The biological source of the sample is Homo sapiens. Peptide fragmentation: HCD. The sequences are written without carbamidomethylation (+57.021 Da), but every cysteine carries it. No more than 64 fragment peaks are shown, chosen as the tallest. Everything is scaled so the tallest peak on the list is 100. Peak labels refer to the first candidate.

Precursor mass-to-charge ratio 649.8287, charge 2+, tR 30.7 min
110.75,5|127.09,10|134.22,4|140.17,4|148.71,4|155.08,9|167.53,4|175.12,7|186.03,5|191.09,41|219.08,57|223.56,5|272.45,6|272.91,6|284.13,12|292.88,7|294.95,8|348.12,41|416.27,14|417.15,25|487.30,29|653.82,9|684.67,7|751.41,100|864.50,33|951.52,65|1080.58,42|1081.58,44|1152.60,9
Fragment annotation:
175.12  y1 +R
416.27  y4 +AVA
487.30  y5 +A
751.41  y7 +TY
864.50  y8 +I
951.52  y9 +S
1080.58  y10 +E
219.08  b2 +M(+15.99)A
348.12  b3 +E
155.08  b2-CH4SO
284.13  b3-CH4SO
417.15  b4-H2O
191.09  a2
1081.58  y10 isotope
Best match: M(+15.99)AESITYAAVAR (very strong)
Modified residues: oxidation on M1 | Protein: Leukocyte-associated immunoglobulin-like receptor 1 (LAIR1, Q6GTX8) | Organism: Homo sapiens | Precursor neutral mass: 1297.643 Da